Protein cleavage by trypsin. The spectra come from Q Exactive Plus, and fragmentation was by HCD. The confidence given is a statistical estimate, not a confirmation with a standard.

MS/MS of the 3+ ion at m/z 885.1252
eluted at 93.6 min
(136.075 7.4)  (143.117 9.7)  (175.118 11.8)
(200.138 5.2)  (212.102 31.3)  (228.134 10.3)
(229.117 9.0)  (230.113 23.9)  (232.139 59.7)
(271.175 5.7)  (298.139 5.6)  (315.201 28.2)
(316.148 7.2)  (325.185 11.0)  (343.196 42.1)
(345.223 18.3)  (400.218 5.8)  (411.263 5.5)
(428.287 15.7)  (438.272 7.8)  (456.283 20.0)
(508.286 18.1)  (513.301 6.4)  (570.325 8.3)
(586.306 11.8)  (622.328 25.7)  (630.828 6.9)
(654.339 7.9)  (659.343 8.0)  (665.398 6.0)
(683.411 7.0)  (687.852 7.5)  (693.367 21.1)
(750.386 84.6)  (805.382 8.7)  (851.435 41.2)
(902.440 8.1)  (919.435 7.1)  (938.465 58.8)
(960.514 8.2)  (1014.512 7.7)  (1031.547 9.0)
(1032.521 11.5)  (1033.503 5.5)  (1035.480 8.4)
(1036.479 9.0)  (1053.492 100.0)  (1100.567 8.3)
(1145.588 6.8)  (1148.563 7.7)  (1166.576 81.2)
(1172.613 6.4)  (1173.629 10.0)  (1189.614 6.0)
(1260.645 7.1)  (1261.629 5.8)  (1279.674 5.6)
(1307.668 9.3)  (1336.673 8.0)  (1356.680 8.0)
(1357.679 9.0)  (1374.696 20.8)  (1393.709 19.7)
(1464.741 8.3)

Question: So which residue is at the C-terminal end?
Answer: Arginine (R)

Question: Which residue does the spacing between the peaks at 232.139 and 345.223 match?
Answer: Taking the difference yields 113.084, in agreement with leucine or isoleucine (L/I), residue mass 113.084.

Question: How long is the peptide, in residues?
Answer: It contains 28 residues.

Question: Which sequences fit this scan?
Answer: GTAILGGLNYASAAGGILDSTGANYIGR
How sure: secure, 99%

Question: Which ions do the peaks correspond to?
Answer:
ion	m/z
y10	1053.49
y7	750.39
y11	1166.58
y2	232.14
y9	938.47
b4	343.20
y8	851.44
b3-H2O	212.10
a4	315.20
y5	622.33
b3	230.11
y6	693.37
b16	1374.70
b5	456.28
y14	1393.71
y3	345.22
y4	508.29
a5	428.29
y1	175.12
b4-H2O	325.19
int. LN	228.13
y10-H2O+i	1036.48
b16-NH3	1357.68
int. LD	229.12
b11	1031.55
y10-H2O	1035.48
b7	570.33
y15	1464.74
b12-H2O	1100.57
b10	960.51
b16-H2O	1356.68
y13	1336.67
b5-H2O	438.27
y11-H2O	1148.56
imm Y	136.08
int. LDS	316.15
b14	1260.65
b8	683.41
b6	513.30
b8-H2O	665.40
b13	1189.61
int. LDS-H2O	298.14
int. LN-CO	200.14

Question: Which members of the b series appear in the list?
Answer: b3, b4, b5, b6, b7, b8, b10, b11, b13, b14 and b16.

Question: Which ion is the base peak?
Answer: m/z 1053.492 is identified as y10, representing the last 10 residues (DSTGANYIGR), charge 1+.

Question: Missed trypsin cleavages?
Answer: No.